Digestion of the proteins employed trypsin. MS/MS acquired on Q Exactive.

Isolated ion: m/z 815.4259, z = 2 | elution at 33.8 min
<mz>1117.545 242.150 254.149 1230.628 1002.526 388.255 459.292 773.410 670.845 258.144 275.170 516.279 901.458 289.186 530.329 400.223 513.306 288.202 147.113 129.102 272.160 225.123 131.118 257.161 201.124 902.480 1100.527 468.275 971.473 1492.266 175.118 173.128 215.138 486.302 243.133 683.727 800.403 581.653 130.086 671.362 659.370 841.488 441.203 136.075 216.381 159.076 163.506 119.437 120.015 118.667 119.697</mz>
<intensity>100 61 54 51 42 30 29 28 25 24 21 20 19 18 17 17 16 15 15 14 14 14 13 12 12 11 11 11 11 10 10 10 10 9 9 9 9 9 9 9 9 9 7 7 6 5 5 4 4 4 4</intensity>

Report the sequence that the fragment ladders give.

In neutral form, the 2+ precursor at m/z 815.4259 has a mass of 1628.837 Da.

For the y series, read from the C-terminus and start from water plus a proton (19.018):
y1 147.113: +128.095 = K
y2 275.170: +128.057 = Q
y3 388.255: +113.085 = L/I
y4 459.292: +71.037 = A
y5 530.329: +71.037 = A
y6 659.370: +129.041 = E
y7 773.410: +114.040 = N
y8 901.458: +128.048 = Q
y10 1117.545: +216.087 = perhaps D + T, or E + S (order unknown)
y11 1230.628: +113.083 = L/I
Step from the last y ion to MH+: 399.22 = a stretch of undetermined residues

b-ion ladder, read starting at the N-terminus, from a single proton (1.007):
b2 159.076: +158.069 = perhaps A + S, or G + T (order unknown)
b3 272.160: +113.084 = L/I
b4 400.223: +128.063 = Q
b5 513.306: +113.083 = L/I
b? 971.473: +458.167 = a stretch of undetermined residues
b? 1100.527: +129.054 = E

So far the sequence reads [158.069]LQL[216.087]QNEAALQK, with masses in place of the unread parts. L stands for leucine or isoleucine, which have the same mass.

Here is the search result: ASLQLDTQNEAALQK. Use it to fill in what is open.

AS accounts for the 158.069 gap (calc. 158.069).
DT accounts for the 216.087 gap (calc. 216.075).
The peptide's calculated mass is 1628.837 Da.

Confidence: 0.99
Marked peaks: y1-H2O = 129.102; y1-NH3 = 130.086; y1 = 147.113; b2 = 159.076; int. SL-CO = 173.128; int. SL = 201.124; int. LQ = 242.150; b3-H2O = 254.149; y2-H2O = 257.161; y2-NH3 = 258.144; b3 = 272.160; y2 = 275.170; y3 = 388.255; b4 = 400.223; y4 = 459.292; b5 = 513.306; y5 = 530.329; y6 = 659.370; y12-H2O^2 = 670.845; y7 = 773.410; y8 = 901.458; b9 = 971.473; y9 = 1002.526; b10 = 1100.527; y10 = 1117.545; y11 = 1230.628